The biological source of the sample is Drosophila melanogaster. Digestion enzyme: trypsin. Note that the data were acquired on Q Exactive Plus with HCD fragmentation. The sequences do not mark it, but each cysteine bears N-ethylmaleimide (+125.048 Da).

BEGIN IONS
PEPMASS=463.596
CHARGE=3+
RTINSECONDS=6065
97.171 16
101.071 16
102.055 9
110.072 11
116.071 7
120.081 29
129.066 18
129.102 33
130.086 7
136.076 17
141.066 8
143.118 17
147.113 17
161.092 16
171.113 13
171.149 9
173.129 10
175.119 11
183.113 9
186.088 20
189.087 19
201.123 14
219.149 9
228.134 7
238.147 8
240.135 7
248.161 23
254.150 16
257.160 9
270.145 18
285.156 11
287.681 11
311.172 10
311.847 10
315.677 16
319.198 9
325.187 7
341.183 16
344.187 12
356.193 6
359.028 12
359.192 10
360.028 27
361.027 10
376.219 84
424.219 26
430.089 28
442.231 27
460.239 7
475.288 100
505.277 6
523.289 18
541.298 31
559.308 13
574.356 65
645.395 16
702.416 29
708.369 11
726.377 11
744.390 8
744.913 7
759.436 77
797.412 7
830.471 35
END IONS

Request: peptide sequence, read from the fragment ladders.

With a charge of 3+, the precursor at m/z 463.596 amounts to 1387.766 Da as a neutral molecule.

Take water plus a proton (19.018) as the start and read the y series from the C-terminus:
y1 147.113: +128.095 = K
y2 248.161: +101.048 = T
y3 319.198: +71.037 = A
y4 376.219: +57.021 = G
y5 475.288: +99.069 = V
y6 574.356: +99.068 = V
y7 645.395: +71.039 = A
y8 702.416: +57.021 = G
y9 759.436: +57.020 = G
y10 830.471: +71.035 = A
From: last y ion; to: whole peptide (MH+); difference: 558.30 = a gap, left open

With a proton (1.007) as the starting point, the b ladder from the N-terminus reads:
b2 189.087: +188.080 = possibly G + M, or S + T
b4 359.192: +170.105 = possibly A + V, or G + L/I
b5 460.239: +101.047 = T
b6 559.308: +99.069 = V
b ion 744.390: +185.082 = possibly A + N, or G + Q

That gives [gap 188.080][gap 170.105]TVAGGAVVGATK; these steps do not settle the rest.

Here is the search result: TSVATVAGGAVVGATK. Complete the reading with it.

Gap 188.080 -> TS (188.080)
Gap 170.105 -> VA (170.106)
The peptide's calculated mass is 1387.767 Da.

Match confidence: 99%
Fragment assignments: AG-CO internal (101.071), y2-NH3(2+) (116.071), AG internal (129.066), y1-H2O (129.102), y1-NH3 (130.086), VA-CO internal (143.118), y1 (147.113), a2 (161.092), VA internal (171.113), TV-CO internal (173.129), TV-H2O internal (183.113), AGG internal (186.088), b2 (189.087), TV internal (201.123), VAG internal (228.134), y5(2+) (238.147), y2 (248.161), b3-H2O (270.145), VAGG internal (285.156), y6(2+) (287.681), y3 (319.198), b4-H2O (341.183), b4 (359.192), y4 (376.219), b5-H2O (442.231), b5 (460.239), y5 (475.288), b6-H2O (541.298), b6 (559.308), y6 (574.356), y7 (645.395), y8 (702.416), b9-H2O (726.377), b9 (744.390), y9 (759.436), b10-H2O (797.412), y10 (830.471)